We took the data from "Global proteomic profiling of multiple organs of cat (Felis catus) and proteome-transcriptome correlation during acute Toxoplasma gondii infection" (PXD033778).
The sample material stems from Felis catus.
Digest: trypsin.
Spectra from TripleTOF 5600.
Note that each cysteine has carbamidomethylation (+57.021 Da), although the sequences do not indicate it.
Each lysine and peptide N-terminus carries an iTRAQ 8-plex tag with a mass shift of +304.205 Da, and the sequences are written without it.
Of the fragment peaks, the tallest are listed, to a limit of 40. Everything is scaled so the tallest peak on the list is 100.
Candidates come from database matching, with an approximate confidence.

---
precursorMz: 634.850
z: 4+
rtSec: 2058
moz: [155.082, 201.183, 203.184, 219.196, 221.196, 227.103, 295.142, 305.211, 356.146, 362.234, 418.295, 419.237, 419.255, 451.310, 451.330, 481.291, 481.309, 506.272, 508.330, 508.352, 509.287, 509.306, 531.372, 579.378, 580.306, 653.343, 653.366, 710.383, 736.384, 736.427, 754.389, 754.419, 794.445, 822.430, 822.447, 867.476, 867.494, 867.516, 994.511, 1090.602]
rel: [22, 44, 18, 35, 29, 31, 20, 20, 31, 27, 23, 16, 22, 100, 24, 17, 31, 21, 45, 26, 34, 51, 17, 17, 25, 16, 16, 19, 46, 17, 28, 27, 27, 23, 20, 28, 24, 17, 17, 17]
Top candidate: NSFTIPSQPGIPEEVGAGK
P(correct): 90%
Modified residues: only the fixed ones; Molecular formula: C99[13C]14H182N28[15N]2O35; Backbone bonds with an ion: 8 of 18
What each peak is:
mz,ion
305.211,intact tag
356.146,int(PEE)
419.255,b1
451.310,y1
508.330,y2
579.378,y3
580.306,int(PSQPGI)
653.366,b3
736.384,b4-H2O
754.389,b4
867.494,b5
1090.602,y8